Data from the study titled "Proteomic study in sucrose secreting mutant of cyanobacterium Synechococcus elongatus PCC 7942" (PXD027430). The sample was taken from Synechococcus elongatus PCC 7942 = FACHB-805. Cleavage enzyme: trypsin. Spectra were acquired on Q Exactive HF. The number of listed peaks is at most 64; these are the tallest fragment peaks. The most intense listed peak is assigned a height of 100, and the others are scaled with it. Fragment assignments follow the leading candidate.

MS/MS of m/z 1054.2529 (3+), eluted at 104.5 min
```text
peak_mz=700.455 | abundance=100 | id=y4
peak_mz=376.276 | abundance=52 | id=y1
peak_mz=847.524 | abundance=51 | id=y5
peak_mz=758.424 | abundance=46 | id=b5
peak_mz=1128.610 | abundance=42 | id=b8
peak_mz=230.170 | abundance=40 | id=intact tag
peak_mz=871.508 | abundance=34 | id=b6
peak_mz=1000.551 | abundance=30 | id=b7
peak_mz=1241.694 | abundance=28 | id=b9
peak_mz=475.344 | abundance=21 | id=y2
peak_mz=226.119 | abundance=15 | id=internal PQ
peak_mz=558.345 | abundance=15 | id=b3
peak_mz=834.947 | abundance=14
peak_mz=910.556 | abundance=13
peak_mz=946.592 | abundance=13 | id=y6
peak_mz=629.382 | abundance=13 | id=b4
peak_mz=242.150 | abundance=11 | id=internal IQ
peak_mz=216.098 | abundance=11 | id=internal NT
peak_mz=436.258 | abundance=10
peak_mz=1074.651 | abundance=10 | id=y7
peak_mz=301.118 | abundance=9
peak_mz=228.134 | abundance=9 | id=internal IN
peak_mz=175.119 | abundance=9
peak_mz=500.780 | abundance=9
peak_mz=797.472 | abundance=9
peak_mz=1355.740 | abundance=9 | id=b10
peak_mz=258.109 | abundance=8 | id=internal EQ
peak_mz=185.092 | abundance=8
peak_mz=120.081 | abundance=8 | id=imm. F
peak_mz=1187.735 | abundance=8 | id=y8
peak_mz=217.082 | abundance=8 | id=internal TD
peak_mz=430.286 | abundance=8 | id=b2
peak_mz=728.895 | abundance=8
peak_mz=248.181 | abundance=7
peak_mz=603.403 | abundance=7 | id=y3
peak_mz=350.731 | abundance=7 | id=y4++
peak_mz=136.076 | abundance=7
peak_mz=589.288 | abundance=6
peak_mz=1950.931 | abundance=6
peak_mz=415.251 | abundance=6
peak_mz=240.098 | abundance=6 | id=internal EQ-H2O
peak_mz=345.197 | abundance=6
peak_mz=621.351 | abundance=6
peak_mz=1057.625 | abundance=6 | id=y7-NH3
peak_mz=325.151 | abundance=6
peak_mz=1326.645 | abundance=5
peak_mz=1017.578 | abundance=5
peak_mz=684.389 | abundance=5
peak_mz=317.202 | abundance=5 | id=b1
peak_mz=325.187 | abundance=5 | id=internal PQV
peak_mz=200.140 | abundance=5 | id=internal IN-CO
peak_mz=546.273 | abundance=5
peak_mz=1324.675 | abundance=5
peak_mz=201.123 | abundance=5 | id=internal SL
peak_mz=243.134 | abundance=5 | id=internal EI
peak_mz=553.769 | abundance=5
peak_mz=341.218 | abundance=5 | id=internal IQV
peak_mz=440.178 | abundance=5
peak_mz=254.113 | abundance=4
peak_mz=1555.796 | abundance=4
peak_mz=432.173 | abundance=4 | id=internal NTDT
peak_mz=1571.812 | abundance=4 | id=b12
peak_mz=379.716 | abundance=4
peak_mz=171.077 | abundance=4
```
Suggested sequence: [+229.1629]-SIQAEIEQINTDTTSLIQVFPQVK[+229.1629] 0.99
PTMs: a TMT 6/10/11-plex tag on the N-terminus and a TMT 6/10/11-plex tag on K24; Chemical formula: C135[13C]8H236N32[15N]2O45; Explained intensity: 77%; Backbone bonds with an ion: 19 of 23; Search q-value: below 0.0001; Measured neutral mass: 3159.737 Da